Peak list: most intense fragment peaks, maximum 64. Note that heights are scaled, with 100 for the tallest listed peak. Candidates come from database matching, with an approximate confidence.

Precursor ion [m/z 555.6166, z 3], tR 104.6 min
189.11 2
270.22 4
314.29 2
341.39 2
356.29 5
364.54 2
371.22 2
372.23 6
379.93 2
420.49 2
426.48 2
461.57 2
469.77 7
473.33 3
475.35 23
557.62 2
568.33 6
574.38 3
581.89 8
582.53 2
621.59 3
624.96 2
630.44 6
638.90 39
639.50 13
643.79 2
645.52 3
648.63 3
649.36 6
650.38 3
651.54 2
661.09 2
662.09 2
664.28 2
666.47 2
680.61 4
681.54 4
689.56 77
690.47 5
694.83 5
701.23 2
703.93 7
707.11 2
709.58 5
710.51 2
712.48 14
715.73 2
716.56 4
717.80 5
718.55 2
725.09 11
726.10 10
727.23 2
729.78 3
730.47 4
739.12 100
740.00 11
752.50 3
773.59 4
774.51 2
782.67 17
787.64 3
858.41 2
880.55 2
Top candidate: TSVTYMTEAILNHGK (confidence 99%)
Formula: C72H117N19O24S | Monoisotopic mass: 1663.8240 Da | Matched intensity: 51% | Bond coverage: 7 of 14 | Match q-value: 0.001 | Measured neutral mass: 1663.828 Da | Order not fixed by the main ion series: Y5-E8, L11-K15
Identified fragments: 189.11: b2, 371.22: b4-H2O, 568.33: y5, 638.90: y11++, 681.54: y6, 689.56: y12++, 739.12: y13++, 752.50: y7, 782.67: y14++

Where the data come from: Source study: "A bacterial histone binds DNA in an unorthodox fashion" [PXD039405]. Experimental condition: organism: Bdellovibrio bacteriovorus; material: cells; extract: sucrose gradient top fraction (soluble cytosolic proteins); method: LTQ Orbitrap Velos, CID, 120 min stepped gradient. Protease: trypsin. Peptide fragmentation: CID. Fragment masses are of low resolution, good to about 0.5 m/z.